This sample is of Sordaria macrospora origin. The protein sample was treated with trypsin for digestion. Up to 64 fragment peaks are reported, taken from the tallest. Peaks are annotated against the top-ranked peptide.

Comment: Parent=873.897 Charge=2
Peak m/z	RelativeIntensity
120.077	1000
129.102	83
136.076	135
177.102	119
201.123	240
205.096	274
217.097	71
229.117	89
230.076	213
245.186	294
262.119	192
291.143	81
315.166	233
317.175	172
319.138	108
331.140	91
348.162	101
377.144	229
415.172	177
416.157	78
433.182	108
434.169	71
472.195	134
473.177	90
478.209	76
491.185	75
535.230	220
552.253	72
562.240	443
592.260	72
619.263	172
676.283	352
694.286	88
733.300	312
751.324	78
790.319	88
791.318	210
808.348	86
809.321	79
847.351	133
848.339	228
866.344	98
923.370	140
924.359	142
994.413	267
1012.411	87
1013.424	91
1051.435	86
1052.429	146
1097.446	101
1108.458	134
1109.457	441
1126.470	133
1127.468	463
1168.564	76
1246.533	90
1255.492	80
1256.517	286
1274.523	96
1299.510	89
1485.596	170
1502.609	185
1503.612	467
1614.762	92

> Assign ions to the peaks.
245.19 (y(2) +II) | 205.10 (b(2) +GF) | 262.12 (b(3) +G) | 319.14 (b(4) +G) | 433.18 (b(6) +GG) | 694.29 (b(9) +FGG) | 751.32 (b(10) +G) | 808.35 (b(11) +G) | 1012.41 (b(13) +GF) | 1126.47 (b(15) +GG) | 1502.61 (b(19)) | 415.17 (b(6)-H2O) | 562.24 (b(7)-H2O) | 619.26 (b(8)-H2O) | 676.28 (b(9)-H2O) | 733.30 (b(10)-H2O) | 790.32 (b(11)-H2O) | 847.35 (b(12)-H2O) | 994.41 (b(13)-H2O) | 1051.44 (b(14)-H2O) | 1108.46 (b(15)-H2O) | 177.10 (a(2)) | 291.14 (a(4)) | 230.08 (internal GGD) | 377.14 (internal FGGD)

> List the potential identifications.
GFGGGGFGGGGGFGGFGGDII (high)

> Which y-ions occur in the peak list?
y2.

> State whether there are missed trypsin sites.
Zero missed sites.